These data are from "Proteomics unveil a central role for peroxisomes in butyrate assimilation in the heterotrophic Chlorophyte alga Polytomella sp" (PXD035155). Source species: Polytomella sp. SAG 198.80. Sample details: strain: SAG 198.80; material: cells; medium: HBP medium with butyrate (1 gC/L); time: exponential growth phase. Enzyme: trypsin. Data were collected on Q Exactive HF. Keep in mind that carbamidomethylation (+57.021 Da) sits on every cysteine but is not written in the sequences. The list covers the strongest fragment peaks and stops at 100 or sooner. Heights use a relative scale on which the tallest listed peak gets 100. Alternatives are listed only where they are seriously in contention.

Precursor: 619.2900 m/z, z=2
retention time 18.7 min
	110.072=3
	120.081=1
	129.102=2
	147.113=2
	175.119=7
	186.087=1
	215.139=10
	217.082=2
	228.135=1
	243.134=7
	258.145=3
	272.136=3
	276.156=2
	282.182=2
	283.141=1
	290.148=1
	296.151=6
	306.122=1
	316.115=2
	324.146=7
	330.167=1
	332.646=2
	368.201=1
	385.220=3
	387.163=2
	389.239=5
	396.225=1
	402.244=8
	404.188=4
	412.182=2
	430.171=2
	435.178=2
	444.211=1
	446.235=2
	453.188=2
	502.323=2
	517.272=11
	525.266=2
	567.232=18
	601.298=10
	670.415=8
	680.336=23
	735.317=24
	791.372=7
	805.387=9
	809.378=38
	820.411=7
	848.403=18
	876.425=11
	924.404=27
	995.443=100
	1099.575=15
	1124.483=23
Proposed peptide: LEADEYLNDR
Chance of being right: 99%
Theoretical neutral mass: 1236.5622 Da
Error: +2.6 ppm
Matched intensity: 58%
Bonds covered: 9 of 9
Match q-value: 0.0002
Source protein: Aconitase/3-isopropylmalate dehydratase large subunit alpha/beta/alpha domain-containing protein (PPAR00522_LOCUS18567, A0A7S0YPD5)
Position in protein: 38-47
Fragment ions: 175.119 y1, 290.148 y2, 404.188 y3, 517.272 y4, 680.336 y5, 809.378 y6, 924.404 y7, 995.443 y8, 1124.483 y9, 243.134 b2, 272.136 y2-H2O, 387.163 y3-NH3, 791.372 y6-H2O, 215.139 a2, 228.135 int. LN, 316.115 int. EAD